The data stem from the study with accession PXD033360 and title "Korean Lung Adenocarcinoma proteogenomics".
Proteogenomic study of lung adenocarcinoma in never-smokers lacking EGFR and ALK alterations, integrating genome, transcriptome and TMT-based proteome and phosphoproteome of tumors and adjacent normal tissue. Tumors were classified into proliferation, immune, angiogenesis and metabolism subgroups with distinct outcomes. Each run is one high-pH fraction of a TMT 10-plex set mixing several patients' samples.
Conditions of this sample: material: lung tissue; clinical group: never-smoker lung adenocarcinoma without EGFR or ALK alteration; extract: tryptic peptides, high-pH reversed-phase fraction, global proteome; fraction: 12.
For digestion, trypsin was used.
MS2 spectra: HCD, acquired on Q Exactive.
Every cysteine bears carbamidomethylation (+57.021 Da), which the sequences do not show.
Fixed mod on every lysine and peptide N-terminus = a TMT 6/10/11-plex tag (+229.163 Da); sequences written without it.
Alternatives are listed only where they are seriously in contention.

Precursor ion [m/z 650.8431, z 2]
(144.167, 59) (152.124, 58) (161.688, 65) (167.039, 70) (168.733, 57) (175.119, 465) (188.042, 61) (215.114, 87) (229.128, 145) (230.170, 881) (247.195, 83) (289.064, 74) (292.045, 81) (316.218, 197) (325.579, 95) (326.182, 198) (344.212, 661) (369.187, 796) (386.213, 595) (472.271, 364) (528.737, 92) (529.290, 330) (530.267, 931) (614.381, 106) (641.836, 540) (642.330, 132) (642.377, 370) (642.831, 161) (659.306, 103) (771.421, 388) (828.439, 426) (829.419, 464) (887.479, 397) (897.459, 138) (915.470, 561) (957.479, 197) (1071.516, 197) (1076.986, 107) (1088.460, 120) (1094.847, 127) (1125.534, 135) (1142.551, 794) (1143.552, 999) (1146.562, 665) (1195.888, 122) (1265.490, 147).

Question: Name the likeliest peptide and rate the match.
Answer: NQGIEGSPGGR
Reliability: firm

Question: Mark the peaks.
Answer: 175.119 y1 | 386.213 y4 | 530.267 y6 | 659.306 y7 | 829.419 y9 | 957.479 y10 | 344.212 b1 | 472.271 b2 | 529.290 b3 | 642.377 b4 | 771.421 b5 | 828.439 b6 | 915.470 b7 | 215.114 y2-17 | 369.187 y4-17 | 897.459 b7-18 | 316.218 a1 | 614.381 a4 | 887.479 a7 | 641.836 precursor-18^2 | 642.330 precursor-17^2 | 230.170 intact tag | 642.831 precursor-17^2+i

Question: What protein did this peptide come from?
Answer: Coiled-coil domain-containing protein 9B (CCDC9B, Q6ZUT6), residues 187 to 197.